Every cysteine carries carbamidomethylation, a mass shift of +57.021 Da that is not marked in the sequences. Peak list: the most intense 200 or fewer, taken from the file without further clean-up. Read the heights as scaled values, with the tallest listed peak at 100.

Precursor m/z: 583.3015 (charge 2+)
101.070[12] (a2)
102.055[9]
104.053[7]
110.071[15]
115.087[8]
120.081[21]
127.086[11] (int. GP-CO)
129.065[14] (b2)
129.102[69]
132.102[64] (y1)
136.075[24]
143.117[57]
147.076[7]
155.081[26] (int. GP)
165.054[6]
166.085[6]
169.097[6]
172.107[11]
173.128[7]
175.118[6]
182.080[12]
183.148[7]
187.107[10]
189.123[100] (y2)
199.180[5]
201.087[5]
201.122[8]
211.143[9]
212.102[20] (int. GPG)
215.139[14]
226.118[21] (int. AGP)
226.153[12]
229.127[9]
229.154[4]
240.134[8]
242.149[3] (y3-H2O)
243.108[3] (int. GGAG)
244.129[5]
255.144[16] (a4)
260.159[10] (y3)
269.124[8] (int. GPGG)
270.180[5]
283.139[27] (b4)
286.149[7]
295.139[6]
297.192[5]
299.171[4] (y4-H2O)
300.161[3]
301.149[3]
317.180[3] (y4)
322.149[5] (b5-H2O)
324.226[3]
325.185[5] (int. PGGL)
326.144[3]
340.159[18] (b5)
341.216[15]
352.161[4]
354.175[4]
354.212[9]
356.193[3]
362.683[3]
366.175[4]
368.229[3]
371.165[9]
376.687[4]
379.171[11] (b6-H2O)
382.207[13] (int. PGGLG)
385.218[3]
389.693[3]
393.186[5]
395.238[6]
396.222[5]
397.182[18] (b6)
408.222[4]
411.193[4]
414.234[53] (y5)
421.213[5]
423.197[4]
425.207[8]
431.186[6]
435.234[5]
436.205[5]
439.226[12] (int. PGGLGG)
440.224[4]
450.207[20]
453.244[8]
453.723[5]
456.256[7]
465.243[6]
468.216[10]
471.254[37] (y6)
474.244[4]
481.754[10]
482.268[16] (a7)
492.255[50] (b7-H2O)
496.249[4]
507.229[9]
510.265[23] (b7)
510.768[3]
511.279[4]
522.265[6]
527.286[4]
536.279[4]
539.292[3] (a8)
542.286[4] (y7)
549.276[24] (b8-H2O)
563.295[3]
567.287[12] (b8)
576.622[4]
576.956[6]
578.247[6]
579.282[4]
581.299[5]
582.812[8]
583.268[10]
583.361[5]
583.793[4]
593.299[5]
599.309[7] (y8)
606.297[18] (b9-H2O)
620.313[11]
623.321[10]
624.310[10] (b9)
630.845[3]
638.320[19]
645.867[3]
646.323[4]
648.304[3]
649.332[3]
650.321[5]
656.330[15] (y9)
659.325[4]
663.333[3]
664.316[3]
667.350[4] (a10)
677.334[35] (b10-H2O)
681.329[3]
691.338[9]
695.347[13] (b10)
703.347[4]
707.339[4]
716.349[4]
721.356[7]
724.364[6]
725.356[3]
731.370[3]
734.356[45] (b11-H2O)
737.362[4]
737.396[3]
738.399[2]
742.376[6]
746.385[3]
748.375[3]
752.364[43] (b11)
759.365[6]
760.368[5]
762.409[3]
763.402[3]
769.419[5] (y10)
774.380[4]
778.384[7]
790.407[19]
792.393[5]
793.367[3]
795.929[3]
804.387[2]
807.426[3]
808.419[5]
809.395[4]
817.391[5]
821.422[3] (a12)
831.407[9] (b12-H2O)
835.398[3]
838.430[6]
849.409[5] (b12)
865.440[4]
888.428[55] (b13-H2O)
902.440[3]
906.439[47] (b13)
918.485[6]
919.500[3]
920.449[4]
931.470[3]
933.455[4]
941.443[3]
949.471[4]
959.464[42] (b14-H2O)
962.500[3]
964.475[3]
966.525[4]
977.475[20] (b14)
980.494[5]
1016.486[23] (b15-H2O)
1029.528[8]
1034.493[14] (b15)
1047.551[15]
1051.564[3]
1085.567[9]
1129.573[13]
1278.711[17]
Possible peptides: {"GAGPGGLGGAGPGAGL": "99%"}
Mass error: -0.2 ppm | Share of listed intensity explained: 51% | Bonds covered: 13 of 15 | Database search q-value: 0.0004 | Residues whose order the peaks leave open: G1-A2, G3-P4

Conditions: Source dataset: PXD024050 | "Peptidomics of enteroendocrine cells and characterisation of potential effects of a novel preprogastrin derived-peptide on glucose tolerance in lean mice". Species sampled: Mus musculus. Enzyme field: none; sample not digested. Acquisition instrument: Q Exactive.